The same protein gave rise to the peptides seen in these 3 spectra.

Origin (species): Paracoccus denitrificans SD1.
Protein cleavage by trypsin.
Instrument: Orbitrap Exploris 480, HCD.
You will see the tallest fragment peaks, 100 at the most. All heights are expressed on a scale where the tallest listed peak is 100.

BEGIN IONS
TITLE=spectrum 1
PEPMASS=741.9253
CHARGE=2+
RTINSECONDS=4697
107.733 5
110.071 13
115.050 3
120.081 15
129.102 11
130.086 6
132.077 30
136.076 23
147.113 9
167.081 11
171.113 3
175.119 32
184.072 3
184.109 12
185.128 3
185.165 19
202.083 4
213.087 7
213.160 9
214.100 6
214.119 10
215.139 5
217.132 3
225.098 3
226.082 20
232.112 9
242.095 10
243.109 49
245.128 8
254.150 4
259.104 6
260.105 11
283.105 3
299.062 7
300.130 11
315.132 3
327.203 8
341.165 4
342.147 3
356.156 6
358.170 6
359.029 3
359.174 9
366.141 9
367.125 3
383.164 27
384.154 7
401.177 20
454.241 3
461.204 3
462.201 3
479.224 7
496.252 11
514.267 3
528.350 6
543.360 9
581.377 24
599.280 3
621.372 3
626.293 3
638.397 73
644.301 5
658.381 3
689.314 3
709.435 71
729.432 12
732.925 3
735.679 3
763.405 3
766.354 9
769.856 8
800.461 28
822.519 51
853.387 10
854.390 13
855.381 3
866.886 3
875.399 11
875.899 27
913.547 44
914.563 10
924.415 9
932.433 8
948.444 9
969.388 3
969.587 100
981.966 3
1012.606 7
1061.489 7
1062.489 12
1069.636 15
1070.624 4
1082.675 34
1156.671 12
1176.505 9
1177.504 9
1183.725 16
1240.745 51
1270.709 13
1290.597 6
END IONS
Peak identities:
| m/z | ion |
|---|---|
| 175.119 | y1 +R |
| 581.377 | y5 |
| 638.397 | y6 +G |
| 709.435 | y7 +A |
| 822.519 | y8 +L |
| 969.587 | y9 +F |
| 1082.675 | y10 +I |
| 1183.725 | y11 +T |
| 1240.745 | y12 +G |
| 243.109 | b2 +NQ |
| 300.130 | b3 +G |
| 401.177 | b4 +T |
| 514.267 | b5 +I |
| 621.372 | y6-NH3 |
| 225.098 | b2-H2O |
| 226.082 | b2-NH3 |
| 283.105 | b3-NH3 |
| 383.164 | b4-H2O |
| 384.154 | b4-NH3 |
| 496.252 | b5-H2O |
| 644.301 | b6-NH3 |
| 732.925 | precursor-H2O++ |
| 185.128 | internal LA |
| 185.165 | internal LV-CO |
| 213.160 | internal LV |
| 215.139 | internal TI |
| 120.081 | imm(F) |
Top hit: NQGTIFLAGPPLVR (prob. 0.99)
Apparently also in the isolation window: QMVLPDTFIDHASPEAMYR/3 at m/z 741.02, with b2 260.105, b3 359.174, y6 766.354, y7 853.387, y9 1061.489, y10 1176.505

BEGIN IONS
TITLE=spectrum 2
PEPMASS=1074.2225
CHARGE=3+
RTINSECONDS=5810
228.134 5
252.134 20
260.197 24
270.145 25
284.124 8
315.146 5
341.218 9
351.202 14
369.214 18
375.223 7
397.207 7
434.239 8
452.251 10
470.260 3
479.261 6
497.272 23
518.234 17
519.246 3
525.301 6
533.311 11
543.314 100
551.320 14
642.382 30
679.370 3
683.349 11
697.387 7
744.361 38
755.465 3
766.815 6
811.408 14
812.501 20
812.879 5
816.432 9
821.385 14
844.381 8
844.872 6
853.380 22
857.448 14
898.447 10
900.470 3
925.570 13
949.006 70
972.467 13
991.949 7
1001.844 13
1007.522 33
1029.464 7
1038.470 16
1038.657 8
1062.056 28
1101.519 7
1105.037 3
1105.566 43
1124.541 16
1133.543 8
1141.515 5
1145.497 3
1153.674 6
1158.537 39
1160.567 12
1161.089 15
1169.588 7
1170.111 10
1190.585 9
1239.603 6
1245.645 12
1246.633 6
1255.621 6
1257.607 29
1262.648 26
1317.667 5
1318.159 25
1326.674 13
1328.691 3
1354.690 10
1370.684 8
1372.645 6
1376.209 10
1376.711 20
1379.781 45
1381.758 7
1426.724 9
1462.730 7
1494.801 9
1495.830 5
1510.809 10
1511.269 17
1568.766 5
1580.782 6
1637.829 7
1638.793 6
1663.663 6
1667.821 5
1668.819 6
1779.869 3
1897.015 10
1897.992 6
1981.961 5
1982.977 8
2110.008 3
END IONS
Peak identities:
| m/z | ion |
|---|---|
| 260.197 | y2 +LK |
| 375.223 | y3 +D |
| 543.314 | y5 +PA |
| 642.382 | y6 +V |
| 755.465 | y7 +I |
| 925.570 | y9 +LG |
| 1038.657 | y10 +I |
| 1153.674 | y11 +D |
| 1379.781 | y13 +PE |
| 1494.801 | y14 +D |
| 816.432 | y15++ +H |
| 900.470 | y17++ +PA |
| 1897.015 | y18 +P |
| 949.006 | y18++ |
| 1062.056 | y20++ +PE |
| 1105.566 | y21++ +S |
| 1169.588 | y22++ +Q |
| 1262.648 | y23++ +W |
| 1326.674 | y24++ +Q |
| 1376.209 | y25++ +V |
| 1426.724 | y26++ +T |
| 1007.522 | y28+++ +PA |
| 369.214 | b4 |
| 470.260 | b5 +T |
| 697.387 | b7 +VQ |
| 525.301 | y5-H2O |
| 1161.089 | y22-NH3++ |
| 1317.667 | y24-H2O++ |
| 1318.159 | y24-NH3++ |
| 351.202 | b4-H2O |
| 452.251 | b5-H2O |
| 551.320 | b6-H2O |
| 679.370 | b7-H2O |
| 341.218 | a4 |
| 228.134 | internal VQ |
| 252.134 | internal PAT-H2O |
| 270.145 | internal PAT |
| 284.124 | internal PAD |
| 315.146 | internal QW |
| 397.207 | internal PADL |
| 497.272 | internal PATVQ |
| 518.234 | internal PPAHD |
| 683.349 | internal PATVQW |
| 1376.711 | y25++ 13C |
Top hit: SLPATVQWQSPEPPAHDPEDILGIVPADLK (prob. 0.99)

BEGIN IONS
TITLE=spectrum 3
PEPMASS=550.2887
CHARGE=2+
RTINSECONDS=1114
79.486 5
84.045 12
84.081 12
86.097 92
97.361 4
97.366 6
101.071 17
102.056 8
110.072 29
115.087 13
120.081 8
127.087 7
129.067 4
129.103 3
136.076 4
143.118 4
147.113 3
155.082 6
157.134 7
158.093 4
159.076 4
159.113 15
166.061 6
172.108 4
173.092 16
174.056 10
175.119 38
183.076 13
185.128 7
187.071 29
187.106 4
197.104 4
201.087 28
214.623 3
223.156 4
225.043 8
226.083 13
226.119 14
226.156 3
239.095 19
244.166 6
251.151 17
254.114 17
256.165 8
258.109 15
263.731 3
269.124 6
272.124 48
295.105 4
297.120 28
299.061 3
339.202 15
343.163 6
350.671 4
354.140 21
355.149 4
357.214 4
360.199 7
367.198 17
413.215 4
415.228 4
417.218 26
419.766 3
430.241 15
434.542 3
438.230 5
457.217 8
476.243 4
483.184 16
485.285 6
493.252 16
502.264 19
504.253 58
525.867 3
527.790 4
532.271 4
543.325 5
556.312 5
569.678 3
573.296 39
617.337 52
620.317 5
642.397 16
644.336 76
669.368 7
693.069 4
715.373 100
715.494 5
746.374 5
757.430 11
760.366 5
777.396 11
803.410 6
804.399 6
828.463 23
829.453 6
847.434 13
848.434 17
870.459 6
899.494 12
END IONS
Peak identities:
| m/z | ion |
|---|---|
| 147.113 | y1 +K |
| 244.166 | y2 +P |
| 415.228 | y5 +GGG |
| 502.264 | y6 +S |
| 573.296 | y7 +A |
| 644.336 | y8 +A |
| 715.373 | y9 +A |
| 828.463 | y10 +L |
| 899.494 | y11 +A |
| 201.087 | b2 +EA |
| 272.124 | b3 +A |
| 129.103 | y1-H2O |
| 226.156 | y2-H2O |
| 183.076 | b2-H2O |
| 254.114 | b3-H2O |
| 367.198 | b4-H2O |
| 438.230 | b5-H2O |
| 102.056 | a1 |
| 173.092 | a2 |
| 256.165 | internal AAL |
| 269.124 | internal GGGP |
| 84.045 | imm(E-H2O) |
| 84.081 | imm(K-NH3) |
| 86.097 | imm(L/I) |
Top hit: EAALAAASGGGPK (prob. 0.99)

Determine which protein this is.
Propionyl-CoA carboxylase (Pden_3637, A1B860).

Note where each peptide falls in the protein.
EAALAAASGGGPK (30-42), NQGTIFLAGPPLVR (206-219), SLPATVQWQSPEPPAHDPEDILGIVPADLK (268-297).

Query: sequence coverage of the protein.
They cover 11% of the protein, 57 of its 534 residues.